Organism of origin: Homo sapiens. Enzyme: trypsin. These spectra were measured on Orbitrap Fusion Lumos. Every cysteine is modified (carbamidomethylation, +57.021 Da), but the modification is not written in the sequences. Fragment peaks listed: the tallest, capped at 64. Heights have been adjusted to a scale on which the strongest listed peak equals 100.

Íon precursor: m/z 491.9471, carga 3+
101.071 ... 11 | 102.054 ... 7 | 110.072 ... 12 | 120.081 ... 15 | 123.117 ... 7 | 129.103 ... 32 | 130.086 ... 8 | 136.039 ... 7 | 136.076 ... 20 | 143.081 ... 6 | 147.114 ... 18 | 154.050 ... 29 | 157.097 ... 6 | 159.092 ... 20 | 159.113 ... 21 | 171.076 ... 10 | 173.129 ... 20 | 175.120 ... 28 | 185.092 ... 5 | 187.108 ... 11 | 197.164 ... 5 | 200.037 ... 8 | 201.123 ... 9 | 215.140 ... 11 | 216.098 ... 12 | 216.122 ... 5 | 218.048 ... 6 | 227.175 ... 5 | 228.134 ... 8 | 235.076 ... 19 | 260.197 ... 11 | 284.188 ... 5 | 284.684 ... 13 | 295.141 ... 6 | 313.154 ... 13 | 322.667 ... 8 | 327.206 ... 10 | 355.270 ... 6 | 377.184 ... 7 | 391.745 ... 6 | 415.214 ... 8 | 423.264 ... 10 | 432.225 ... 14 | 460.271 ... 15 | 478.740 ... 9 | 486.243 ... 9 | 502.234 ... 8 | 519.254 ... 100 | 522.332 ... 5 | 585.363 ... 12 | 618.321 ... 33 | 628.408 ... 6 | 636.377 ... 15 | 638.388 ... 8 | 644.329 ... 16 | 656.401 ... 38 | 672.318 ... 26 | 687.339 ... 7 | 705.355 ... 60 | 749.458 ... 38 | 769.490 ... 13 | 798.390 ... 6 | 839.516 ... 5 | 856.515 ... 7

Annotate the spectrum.
- y1 +R, 175.120
- y3 +QE, 432.225
- y4 +S, 519.254
- y5 +V, 618.321
- y6 +S, 705.355
- b3 +KLI, 355.270
- b5 +TE, 585.363
- b6 +A, 656.401
- b7 +L, 769.490
- b8 +S, 856.515
- y4-NH3, 502.234
- y6-H2O, 687.339
- b6-H2O, 638.388
- a6, 628.408
- Q immonium, 101.071
- E immonium, 102.054

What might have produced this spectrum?
KLITEALSVSQER, 0.99

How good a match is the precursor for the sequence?
The calculated m/z equals 491.9472; accordingly, the error equals -0.3 ppm.

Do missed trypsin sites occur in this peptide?
1 (after K1).

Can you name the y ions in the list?
y1, y3, y4, y5 and y6.